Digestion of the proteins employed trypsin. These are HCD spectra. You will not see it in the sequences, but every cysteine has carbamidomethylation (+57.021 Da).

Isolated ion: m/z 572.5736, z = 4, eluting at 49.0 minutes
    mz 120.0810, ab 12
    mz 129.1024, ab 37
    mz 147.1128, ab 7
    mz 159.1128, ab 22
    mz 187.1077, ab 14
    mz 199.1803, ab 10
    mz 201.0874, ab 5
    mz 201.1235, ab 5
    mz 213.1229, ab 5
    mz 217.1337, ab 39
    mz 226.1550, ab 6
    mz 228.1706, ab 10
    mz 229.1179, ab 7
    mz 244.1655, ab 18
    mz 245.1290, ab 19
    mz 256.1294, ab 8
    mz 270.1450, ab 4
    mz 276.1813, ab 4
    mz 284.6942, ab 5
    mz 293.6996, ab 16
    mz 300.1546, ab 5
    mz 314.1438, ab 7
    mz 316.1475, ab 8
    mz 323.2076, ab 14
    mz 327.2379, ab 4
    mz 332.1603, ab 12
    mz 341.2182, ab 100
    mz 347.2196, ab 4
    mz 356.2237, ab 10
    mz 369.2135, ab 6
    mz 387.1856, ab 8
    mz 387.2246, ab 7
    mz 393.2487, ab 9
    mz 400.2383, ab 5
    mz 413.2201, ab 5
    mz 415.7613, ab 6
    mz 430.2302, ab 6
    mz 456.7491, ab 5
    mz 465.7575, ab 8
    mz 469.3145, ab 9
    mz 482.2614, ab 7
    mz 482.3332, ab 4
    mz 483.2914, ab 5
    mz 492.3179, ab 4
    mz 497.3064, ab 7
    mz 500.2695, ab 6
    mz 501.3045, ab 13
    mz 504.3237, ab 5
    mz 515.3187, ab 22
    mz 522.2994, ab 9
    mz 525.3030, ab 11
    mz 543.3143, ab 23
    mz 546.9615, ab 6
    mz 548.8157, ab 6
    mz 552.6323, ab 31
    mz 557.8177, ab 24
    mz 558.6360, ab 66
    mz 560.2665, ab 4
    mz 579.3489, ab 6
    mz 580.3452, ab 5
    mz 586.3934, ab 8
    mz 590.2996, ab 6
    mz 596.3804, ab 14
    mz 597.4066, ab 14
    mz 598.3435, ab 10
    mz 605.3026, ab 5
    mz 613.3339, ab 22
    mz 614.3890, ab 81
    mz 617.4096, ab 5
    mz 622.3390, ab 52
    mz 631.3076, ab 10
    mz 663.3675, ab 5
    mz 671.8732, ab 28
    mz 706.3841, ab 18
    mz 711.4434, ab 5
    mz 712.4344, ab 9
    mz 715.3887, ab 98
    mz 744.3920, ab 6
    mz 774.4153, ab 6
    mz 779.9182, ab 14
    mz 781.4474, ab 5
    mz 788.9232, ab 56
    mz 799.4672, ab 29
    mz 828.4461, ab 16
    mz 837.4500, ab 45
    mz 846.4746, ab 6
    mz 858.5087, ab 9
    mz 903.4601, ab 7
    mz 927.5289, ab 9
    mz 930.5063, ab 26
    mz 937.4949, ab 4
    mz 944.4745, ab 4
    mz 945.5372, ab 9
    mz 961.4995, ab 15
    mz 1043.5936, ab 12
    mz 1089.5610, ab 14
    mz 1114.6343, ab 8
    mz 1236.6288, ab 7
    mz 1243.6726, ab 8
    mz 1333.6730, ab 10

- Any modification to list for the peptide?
  Modifications to report: none.

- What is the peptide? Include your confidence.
  VKVSSLPFSVEALMSDKKPPK [firm, 99%]

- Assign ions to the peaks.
  120.0810  imm(F)
129.1024  y1-H2O
147.1128  y1
159.1128  internal-VS-CO
187.1077  internal-VS
201.0874  internal-EA
201.1235  internal-SL
217.1337  internal-PF-CO
226.1550  y2-H2O
228.1706  b2
229.1179  internal-VE
244.1655  y2
245.1290  internal-PF
300.1546  internal-VEA
316.1475  internal-SVE
323.2076  y3-H2O
327.2379  b3
332.1603  internal-PFS
341.2182  y3
347.2196  b7-H2O++
356.2237  b7++
387.1856  internal-SVEA
387.2246  internal-VSSL
400.2383  y7++
456.7491  y8-H2O++
465.7575  y8++
469.3145  y4
483.2914  b5-H2O
501.3045  b5
522.2994  y9++
548.8157  y10-H2O++
557.8177  y10++
558.6360  y15+++
586.3934  a6
596.3804  b6-H2O
597.4066  y5
613.3339  y11-H2O++
614.3890  b6
622.3390  y11++
631.3076  internal-PFSVEA
671.8732  y12++
706.3841  y13-H2O++
711.4434  b7
712.4344  y6
715.3887  y13++
779.9182  b15-NH3++
788.9232  y14++
799.4672  y7
828.4461  y15-H2O++
837.4500  y15++
858.5087  b8
927.5289  b9-H2O
930.5063  y8
945.5372  b9
1043.5936  y9
1114.6343  y10
1243.6726  y11

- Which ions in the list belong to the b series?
  b2, b3, b5, b6, b7, b8 and b9.

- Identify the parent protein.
  Homeobox protein MSX-2 (MSX2, P35548), residues 40 to 60.

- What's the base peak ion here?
  Assignment for m/z 341.2182: y3, i.e. the last 3 residues (PPK), charge 1+.

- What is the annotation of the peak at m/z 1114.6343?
  The ion y10 gives the peak at m/z 1114.6343; it corresponds to the last 10 residues (ALMSDKKPPK), charge 1+.